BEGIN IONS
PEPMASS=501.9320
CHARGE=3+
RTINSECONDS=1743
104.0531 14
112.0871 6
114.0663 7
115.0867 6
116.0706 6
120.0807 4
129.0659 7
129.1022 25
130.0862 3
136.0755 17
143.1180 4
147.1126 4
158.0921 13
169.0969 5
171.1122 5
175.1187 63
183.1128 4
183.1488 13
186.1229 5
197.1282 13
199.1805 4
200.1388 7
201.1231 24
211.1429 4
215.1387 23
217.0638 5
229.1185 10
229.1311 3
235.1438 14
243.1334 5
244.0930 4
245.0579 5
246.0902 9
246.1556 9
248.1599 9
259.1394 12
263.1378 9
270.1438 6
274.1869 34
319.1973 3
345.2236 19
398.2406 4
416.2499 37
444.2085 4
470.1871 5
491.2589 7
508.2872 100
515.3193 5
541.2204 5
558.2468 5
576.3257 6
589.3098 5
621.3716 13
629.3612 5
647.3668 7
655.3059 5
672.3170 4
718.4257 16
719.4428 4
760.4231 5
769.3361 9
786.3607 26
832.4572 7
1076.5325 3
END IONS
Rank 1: VEAKEDNPLYVAR (99%)
PTMs: none
Calculated monoisotopic mass: 1502.7729 Da
Matched intensity: 57%
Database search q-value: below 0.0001
Protein match: Phenylalanine--tRNA ligase beta subunit (pheT, A0A0B6B011)
Residues: 216-228
Peak identities:
112.0871: R-NH3 immonium
136.0755: Y immonium
143.1180: internal VA-CO
158.0921: y(1)-NH3
171.1122: internal VA
175.1187: y(1)
183.1488: internal PL-CO
200.1388: internal AK
201.1231: a(2)
211.1429: internal PL
229.1185: b(2)
229.1311: y(2)-NH3
235.1438: internal YV-CO
246.1556: y(2)
263.1378: internal YV
270.1438: b(5)-H2O^2
345.2236: y(3)
444.2085: internal AKED
491.2589: y(4)-NH3
508.2872: y(4)
621.3716: y(5)
672.3170: b(6)
718.4257: y(6)
769.3361: b(7)-NH3
786.3607: b(7)
832.4572: y(7)
1076.5325: y(9)

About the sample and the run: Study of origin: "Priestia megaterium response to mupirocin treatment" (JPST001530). The sample is from Priestia megaterium NBRC 15308 = ATCC 14581. Conditions of this sample: strain: NBRC 15308 (ATCC 14581). The enzyme used for digestion was trypsin. Run on Q Exactive.